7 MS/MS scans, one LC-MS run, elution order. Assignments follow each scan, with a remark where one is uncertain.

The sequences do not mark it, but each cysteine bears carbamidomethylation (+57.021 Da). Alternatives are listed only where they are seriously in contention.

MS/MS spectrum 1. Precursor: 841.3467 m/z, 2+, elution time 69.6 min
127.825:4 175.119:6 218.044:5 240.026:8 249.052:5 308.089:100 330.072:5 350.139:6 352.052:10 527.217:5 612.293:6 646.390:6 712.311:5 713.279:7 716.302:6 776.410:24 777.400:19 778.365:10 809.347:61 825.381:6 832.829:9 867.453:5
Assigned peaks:
832.829: parent-NH3++
350.139: b3
175.119: y1
Plausible peptides:
1) DSFTYCCSICGRR, 0.60

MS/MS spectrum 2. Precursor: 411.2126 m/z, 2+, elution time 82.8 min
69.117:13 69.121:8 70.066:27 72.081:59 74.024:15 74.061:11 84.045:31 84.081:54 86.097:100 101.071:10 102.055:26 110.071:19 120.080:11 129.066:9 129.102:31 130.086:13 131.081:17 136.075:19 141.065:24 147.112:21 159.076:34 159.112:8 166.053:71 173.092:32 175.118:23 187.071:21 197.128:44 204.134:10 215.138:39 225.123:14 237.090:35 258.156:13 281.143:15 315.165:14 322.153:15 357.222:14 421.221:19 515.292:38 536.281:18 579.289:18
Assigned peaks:
72.081: imm. V
84.081: imm. K-NH3
159.076: a2
84.045: imm. E-H2O
129.102: y1-H2O
102.055: imm. E
147.112: y1
187.071: b2
536.281: y5
315.165: y3-NH3
130.086: y1-NH3
120.080: imm. F
101.071: imm. Q
204.134: y2
Plausible peptides:
1) GEVGFQGK, 0.99
Error: +3.3 ppm
Bonds covered: 4 of 7
From protein: Collagen alpha-2(XI) chain isoform X1 (col11a2, A0AB32T5W0)
Position in protein: 1195-1202

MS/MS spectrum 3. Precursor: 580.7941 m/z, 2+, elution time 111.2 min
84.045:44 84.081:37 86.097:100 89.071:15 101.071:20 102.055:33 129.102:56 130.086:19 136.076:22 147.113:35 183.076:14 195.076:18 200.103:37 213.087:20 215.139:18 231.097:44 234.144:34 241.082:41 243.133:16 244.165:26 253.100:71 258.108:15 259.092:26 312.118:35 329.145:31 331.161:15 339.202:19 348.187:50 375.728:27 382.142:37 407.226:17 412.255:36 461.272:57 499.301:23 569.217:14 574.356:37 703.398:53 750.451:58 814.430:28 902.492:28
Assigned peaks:
86.097: imm. L/I
461.272: y4
129.102: y1-H2O
703.398: y6
348.187: y3
84.045: imm. E-H2O
231.097: a2
241.082: b2-H2O
200.103: internal AQ
574.356: y5
84.081: imm. K-NH3
147.113: y1
312.118: b3-H2O
234.144: y2
102.055: a1
329.145: internal EAQ
902.492: y8
814.430: y7-NH3
259.092: b2
101.071: imm. Q
130.086: y1-NH3
215.139: internal EI-CO
407.226: y7-H2O++
243.133: internal EI
331.161: y3-NH3
258.108: internal QE
569.217: b5-H2O
Plausible peptides:
1) EEAQEILNSK, 0.99
Error: +1.3 ppm
Bonds covered: 7 of 9
From protein: MICOS complex subunit MIC60 (immt, Q6PFS4)
Position in protein: 508-517

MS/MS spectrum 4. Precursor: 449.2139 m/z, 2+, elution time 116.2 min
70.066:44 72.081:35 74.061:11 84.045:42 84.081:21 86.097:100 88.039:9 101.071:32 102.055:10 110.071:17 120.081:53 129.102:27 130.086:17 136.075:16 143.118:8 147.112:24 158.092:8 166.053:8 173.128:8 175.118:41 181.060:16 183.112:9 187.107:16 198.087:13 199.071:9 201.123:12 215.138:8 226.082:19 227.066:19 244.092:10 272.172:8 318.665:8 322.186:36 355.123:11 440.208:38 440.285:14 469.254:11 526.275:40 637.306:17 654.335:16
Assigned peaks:
120.081: imm. F
84.045: imm. Q-NH3
175.118: y1
526.275: y4
440.208: parent-H2O++
322.186: y2
101.071: a1
226.082: b2-H2O
227.066: b2-NH3
637.306: y5-NH3
654.335: y5
355.123: b3-NH3
469.254: y3
244.092: b2
88.039: imm. D
158.092: y1-NH3
Plausible peptides:
1) QDQGFFR, 0.99
Error: -0.9 ppm
Bonds covered: 5 of 6
From protein: BOS complex subunit NOMO1 (nomo, X1WEJ6)
Position in protein: 429-435

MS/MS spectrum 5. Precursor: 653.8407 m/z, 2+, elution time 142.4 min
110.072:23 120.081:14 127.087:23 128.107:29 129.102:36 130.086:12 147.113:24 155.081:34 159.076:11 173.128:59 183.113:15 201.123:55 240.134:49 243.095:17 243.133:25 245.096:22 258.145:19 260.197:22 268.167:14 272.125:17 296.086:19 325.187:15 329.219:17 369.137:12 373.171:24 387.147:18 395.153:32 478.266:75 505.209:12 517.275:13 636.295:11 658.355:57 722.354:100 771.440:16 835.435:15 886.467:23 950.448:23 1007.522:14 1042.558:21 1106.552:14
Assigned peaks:
722.354: y6
478.266: y4
173.128: a2
658.355: y6-CH4SO
201.123: b2
240.134: b3-H2O
129.102: y1-H2O
373.171: internal TGVD
147.113: y1
886.467: y8-CH4SO
245.096: internal PM[Oxidation]
1042.558: y10-CH4SO
258.145: b3
272.125: internal GVD
771.440: y7-CH4SO
183.113: b2-H2O
835.435: y7
1106.552: y10
130.086: y1-NH3
505.209: internal PM[Oxidation]PY
159.076: internal TG
Plausible peptides:
1) VTGVDIPM[Oxidation]PYAK, 0.99
Error: +2.3 ppm
Bonds covered: 6 of 11
From protein: Pyruvate dehydrogenase E1 component subunit beta (pdhb, Q7T368)
Position in protein: 325-336

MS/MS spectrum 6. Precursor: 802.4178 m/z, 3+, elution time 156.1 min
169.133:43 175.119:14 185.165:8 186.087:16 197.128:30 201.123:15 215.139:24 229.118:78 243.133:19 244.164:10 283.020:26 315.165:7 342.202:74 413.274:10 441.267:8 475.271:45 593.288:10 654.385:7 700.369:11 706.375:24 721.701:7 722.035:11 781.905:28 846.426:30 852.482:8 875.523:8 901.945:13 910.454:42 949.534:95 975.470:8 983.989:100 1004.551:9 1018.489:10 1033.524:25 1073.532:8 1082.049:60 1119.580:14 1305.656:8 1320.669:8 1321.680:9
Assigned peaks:
983.989: y16++
1082.049: y18++
910.454: y15++
846.426: y14++
781.905: y13++
1033.524: y17++
215.139: a2
243.133: b2
175.119: y1
901.945: y15-NH3++
722.035: y18+++ iso1
700.369: y12++
975.470: y16-NH3++
1073.532: y18-NH3++
721.701: y18+++
Plausible peptides:
1) LEPVFQEYSALNRQNAEQLR, 0.90
Error: +7.5 ppm
Bonds covered: 8 of 19
From protein: Apolipoprotein A-Ia (apoa1a, O42363)
Position in protein: 139-158

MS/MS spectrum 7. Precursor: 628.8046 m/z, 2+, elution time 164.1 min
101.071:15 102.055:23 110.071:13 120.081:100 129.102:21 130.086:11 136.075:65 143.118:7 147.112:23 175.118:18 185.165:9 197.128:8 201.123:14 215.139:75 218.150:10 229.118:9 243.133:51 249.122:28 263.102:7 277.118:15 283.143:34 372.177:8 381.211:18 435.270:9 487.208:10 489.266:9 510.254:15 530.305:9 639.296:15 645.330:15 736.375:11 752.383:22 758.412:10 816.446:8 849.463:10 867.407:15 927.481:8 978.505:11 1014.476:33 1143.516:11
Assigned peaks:
120.081: imm. F
215.139: a2
136.075: imm. Y
243.133: b2
1014.476: y8
249.122: internal EF-CO
147.112: y1
102.055: imm. E
752.383: y6
129.102: y1-H2O
381.211: y3
639.296: y5
510.254: y4
867.407: y7
277.118: internal EF
201.123: y2-NH3
130.086: y1-NH3
1143.516: y9
218.150: y2
229.118: internal DL
372.177: internal LEE
263.102: internal FD
Plausible peptides:
1) IEFDLEEYAK, 0.99
Error: -2.1 ppm
Bonds covered: 9 of 9
From protein: Cytosolic non-specific dipeptidase isoform X1 (cndp2, A0AC58HXJ6)
Position in protein: 280-289

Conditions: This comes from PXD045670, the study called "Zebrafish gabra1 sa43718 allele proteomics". The biological material was derived from Danio rerio. Conditions of this sample: material: whole brain homogenate. Cleaved with trypsin. The peptides were measured on Q Exactive.